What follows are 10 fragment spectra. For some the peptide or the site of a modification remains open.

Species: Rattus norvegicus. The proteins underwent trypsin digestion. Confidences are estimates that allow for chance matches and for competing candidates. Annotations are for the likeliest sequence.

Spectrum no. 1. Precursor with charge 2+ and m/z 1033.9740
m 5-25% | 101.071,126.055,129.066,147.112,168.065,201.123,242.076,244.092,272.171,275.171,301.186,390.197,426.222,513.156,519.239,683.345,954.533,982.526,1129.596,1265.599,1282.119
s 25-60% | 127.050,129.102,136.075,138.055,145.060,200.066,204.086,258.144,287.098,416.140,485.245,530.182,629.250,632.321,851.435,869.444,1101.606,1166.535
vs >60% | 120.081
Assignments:
- y1 +K, 147.112
- y2 +Q, 275.171
- y3 +D, 390.197
- y4 +E, 519.239
- y5 +L, 632.321
- b2 +(cam)-DN, 287.098
- b3 +E, 416.140
- b4 +N, 530.182
- b5 +V, 629.250
- y1-H2O, 129.102
- y2-NH3, 258.144
- b4-NH3, 513.156
- a1, 145.060
- Imm-Q, 101.071
- Imm-Y, 136.075
Ranked matches:
* (cam)-DNENVINEYSSILEDQK (likely, 70%)

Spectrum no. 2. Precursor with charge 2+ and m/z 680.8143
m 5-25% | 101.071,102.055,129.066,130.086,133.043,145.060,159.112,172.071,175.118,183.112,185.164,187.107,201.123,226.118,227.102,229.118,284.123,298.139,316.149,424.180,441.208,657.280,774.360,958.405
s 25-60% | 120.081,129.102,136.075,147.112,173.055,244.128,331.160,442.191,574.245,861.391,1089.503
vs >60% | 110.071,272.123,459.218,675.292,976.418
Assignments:
- y1 +K, 147.112
- y3 +D(-h2o)S, 331.160
- y4 +Q, 459.218
- y5 +D, 574.245
- y6 +T, 675.292
- y7 +V, 774.360
- y8 +S, 861.391
- y9 +D, 976.418
- y10 +L, 1089.503
- b2 +DG, 173.055
- b3 +V, 272.123
- y1-H2O, 129.102
- y1-NH3, 130.086
- y4-H2O, 441.208
- y4-NH3, 442.191
- y6-H2O, 657.280
- y9-H2O, 958.405
- a2, 145.060
- a3, 244.128
- SV-CO internal, 159.112
- VT-H2O internal, 183.112
- SV internal, 187.107
- VT internal, 201.123
- LD internal, 229.118
- LDS-H2O internal, 298.139
- LDS internal, 316.149
- Imm-Q, 101.071
Ranked matches:
* DGVLDSVTDQD(-h2o)SK (likely, 75%)
* DGVLDSVTDQDS(-h2o)K (long shot, 15%)
Positional isomers that this scan does not fully resolve.

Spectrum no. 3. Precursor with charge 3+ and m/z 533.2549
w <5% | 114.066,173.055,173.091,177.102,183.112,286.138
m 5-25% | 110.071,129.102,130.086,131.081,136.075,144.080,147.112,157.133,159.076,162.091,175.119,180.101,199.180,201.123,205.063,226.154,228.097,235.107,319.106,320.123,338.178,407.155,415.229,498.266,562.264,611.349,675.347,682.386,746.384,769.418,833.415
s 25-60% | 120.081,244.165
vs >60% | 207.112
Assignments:
- y1 +K, 147.112
- y2 +P, 244.165
- y4 +GN, 415.229
- y5 +M(ox), 562.264
- y6 +I, 675.347
- y6++, 338.178
- y7 +A, 746.384
- y8 +S, 833.415
- b2 +SF, 235.107
- b4 +GD, 407.155
- y1-H2O, 129.102
- y1-NH3, 130.086
- y2-H2O, 226.154
- y5-CH4SO, 498.266
- y6-CH4SO, 611.349
- y7-CH4SO, 682.386
- y8-CH4SO, 769.418
- a2, 207.112
- SA-CO internal, 131.081
- SA internal, 159.076
- GD internal, 173.055
- LS-H2O internal, 183.112
- LS internal, 201.123
- M(ox)G internal, 205.063
- GDL internal, 286.138
- M(ox)GN internal, 319.106
- FGD internal, 320.123
- Imm-F, 120.081
Ranked matches:
* SFGDLSSASAIM(ox)GNPK (near certain, 99%)
Peptide ends: one end was not made by the enzyme

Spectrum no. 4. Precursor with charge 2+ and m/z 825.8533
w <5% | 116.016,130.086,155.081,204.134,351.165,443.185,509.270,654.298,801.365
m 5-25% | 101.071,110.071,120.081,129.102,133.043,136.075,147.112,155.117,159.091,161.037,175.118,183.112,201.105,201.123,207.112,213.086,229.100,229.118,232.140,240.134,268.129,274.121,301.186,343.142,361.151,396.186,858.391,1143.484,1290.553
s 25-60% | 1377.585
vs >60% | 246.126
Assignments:
- y1 +R, 175.118
- y2 +G, 232.140
- y5 +C(cam)YV, 654.298
- y6 +F, 801.365
- y7 +G, 858.391
- y10 +D(-h2o)ST, 1143.484
- y11 +F, 1290.553
- y12 +S, 1377.585
- b2 +C(cam)I, 274.121
- b3 +S, 361.151
- b3-H2O, 343.142
- a1, 133.043
- a2, 246.126
- IS-H2O internal, 183.112
- IS internal, 201.123
- Imm-F, 120.081
- Imm-Y, 136.075
Ranked matches:
* C(cam)ISFD(-h2o)STGFC(cam)YVGR (likely, 65%)
* C(cam)ISFDS(-h2o)TGFC(cam)YVGR (long shot, 15%)
* C(cam)ISFDST(-h2o)GFC(cam)YVGR (long shot, 10%)
Positional isomers that this scan does not fully resolve.

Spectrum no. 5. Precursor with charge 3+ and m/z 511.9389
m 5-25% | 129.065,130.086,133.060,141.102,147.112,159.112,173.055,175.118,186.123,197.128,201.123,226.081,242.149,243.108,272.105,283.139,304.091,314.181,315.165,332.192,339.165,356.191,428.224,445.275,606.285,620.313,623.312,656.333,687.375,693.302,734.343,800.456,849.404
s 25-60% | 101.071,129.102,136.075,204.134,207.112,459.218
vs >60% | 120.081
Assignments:
- y1 +K, 147.112
- y2 +G, 204.134
- y3 +Q, 332.192
- y4 +L, 445.275
- y6 +NQ, 687.375
- y7 +L, 800.456
- b1 +(cam)-K, 186.123
- b4 +GTD, 459.218
- b5 +F, 606.285
- b6 +Q, 734.343
- y1-H2O, 129.102
- y1-NH3, 130.086
- y3-H2O, 314.181
- y3-NH3, 315.165
- QL internal, 242.149
- NQ internal, 243.108
- QLN internal, 356.191
- Imm-Q, 101.071
- Imm-F, 120.081
Ranked matches:
* (cam)-KGTDFQLNQLQGK (toss-up, 60%)
* K(cam)GTDFQLNQLQGK (long shot, 10%)
Positional isomers that this scan does not fully resolve.

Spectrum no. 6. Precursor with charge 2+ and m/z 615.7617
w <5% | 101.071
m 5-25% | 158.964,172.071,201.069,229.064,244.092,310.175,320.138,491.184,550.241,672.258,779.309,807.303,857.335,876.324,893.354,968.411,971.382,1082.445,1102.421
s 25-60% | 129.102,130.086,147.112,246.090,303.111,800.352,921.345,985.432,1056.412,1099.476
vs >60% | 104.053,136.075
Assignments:
- y1 +K, 147.112
- y2 +Y, 310.175
- y6, 800.352
- y8 +GQ, 985.432
- y9 +N, 1099.476
- y9++, 550.241
- b2 +MN, 246.090
- b3 +G, 303.111
- b7, 807.303
- b8 +N, 921.345
- y1-H2O, 129.102
- y1-NH3, 130.086
- y8-NH3, 968.411
- y9-NH3, 1082.445
- b2-NH3, 229.064
- a7, 779.309
- a8, 893.354
- NG internal, 172.071
- PQE(na)N internal, 491.184
- Imm-Q, 101.071
- Imm-M, 104.053
- Imm-Y, 136.075
Ranked matches:
* MNGQPQENYK with a sodium ion in place of a proton (+21.982 Da); the site is not settled (very likely, 90%)

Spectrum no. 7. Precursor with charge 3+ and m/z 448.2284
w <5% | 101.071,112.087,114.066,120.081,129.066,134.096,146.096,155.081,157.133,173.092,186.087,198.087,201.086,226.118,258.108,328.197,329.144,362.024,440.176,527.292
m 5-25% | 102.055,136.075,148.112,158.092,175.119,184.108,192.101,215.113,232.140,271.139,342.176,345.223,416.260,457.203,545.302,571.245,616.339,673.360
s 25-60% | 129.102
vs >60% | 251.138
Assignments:
- y1 +R, 175.119
- y2 +G, 232.140
- y3 +L, 345.223
- y4 +A, 416.260
- y5 +E, 545.302
- y6 +A, 616.339
- y7 +G, 673.360
- b2 +(cam)-VN, 271.139
- b3 +A, 342.176
- b4 +D, 457.203
- b5 +N, 571.245
- y1-NH3, 158.092
- y2-NH3, 215.113
- y3-NH3, 328.197
- y5-H2O, 527.292
- b4-NH3, 440.176
- a1, 129.102
- GA-CO internal, 101.071
- GA internal, 129.066
- AE-CO internal, 173.092
- NA internal, 186.087
- AE internal, 201.086
- GAE internal, 258.108
- DNV internal, 329.144
- Imm-E, 102.055
- Imm-R-NH3, 112.087
Ranked matches:
* (cam)-VNADNVGAEALGR (likely, 75%)

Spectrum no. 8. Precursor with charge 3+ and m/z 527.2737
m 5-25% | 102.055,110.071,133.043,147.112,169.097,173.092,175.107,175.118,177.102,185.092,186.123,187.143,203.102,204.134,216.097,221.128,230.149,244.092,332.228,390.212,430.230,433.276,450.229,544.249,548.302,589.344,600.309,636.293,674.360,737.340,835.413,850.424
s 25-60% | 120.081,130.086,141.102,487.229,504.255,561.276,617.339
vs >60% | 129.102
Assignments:
- y1 +K, 147.112
- y2 +K(cam), 332.228
- y3 +T, 433.276
- y4 +D, 548.302
- b2 +KG, 186.123
- b4 +FG, 390.212
- b5 +N, 504.255
- b6 +I, 617.339
- y1-H2O, 129.102
- y1-NH3, 130.086
- b2-NH3, 169.097
- b5-NH3, 487.229
- b6-NH3, 600.309
- a6, 589.344
- Imm-E, 102.055
- Imm-F, 120.081
Ranked matches:
* KGFGNIATNEDTK(cam)K (likely, 70%)

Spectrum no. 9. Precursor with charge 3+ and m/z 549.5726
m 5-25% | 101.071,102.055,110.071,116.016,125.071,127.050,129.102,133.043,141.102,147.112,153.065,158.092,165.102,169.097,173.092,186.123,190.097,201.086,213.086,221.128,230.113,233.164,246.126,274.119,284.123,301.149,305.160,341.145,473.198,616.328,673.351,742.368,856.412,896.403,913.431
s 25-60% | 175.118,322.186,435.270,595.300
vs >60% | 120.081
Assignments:
- y1 +R, 175.118
- y2 +F, 322.186
- y3 +L, 435.270
- y4 +C(cam), 595.300
- y5 +F, 742.368
- y6 +N, 856.412
- y7 +G, 913.431
- b4, 473.198
- y1-NH3, 158.092
- y2-NH3, 305.160
- y7-NH3, 896.403
- b3-NH3, 341.145
- C(cam)L-CO internal, 246.126
- C(cam)L internal, 274.119
- Imm-F, 120.081
- Imm-C(cam), 133.043
Ranked matches:
* (cam)-GDKDC(cam)TGNFC(cam)LFR (likely, 65%)
* GDKD(cam)C(cam)TGNFC(cam)LFR (long shot, 5%)
Positional isomers that this scan does not fully resolve.

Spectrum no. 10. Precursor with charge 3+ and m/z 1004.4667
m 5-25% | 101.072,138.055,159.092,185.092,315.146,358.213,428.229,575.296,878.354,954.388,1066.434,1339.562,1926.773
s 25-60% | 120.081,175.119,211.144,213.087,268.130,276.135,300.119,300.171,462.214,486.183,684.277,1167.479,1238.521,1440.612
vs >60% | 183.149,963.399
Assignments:
- y1 +R, 175.119
- y5, 684.277
- y6 +H(cam), 878.354
- y8 +ST, 1066.434
- y9 +T, 1167.479
- y10 +A, 1238.521
- y11 +T, 1339.562
- y12 +T, 1440.612
- y17++, 963.399
- y17-H2O++, 954.388
- b3-H2O, 268.130
- PI-CO internal, 183.149
- SP internal, 185.092
- PI internal, 211.144
- PD internal, 213.087
- FQ internal, 276.135
- PDS internal, 300.119
- WL internal, 300.171
- QW internal, 315.146
- PIF internal, 358.213
- QWL internal, 428.229
- FQW internal, 462.214
- PDSAD internal, 486.183
- IFQW internal, 575.296
- Imm-Q, 101.072
- Imm-F, 120.081
- Imm-W, 159.092
Ranked matches:
* TSPIFQWLIPDSADTTATSTH(cam)C(cam)AYDR (toss-up, 40%)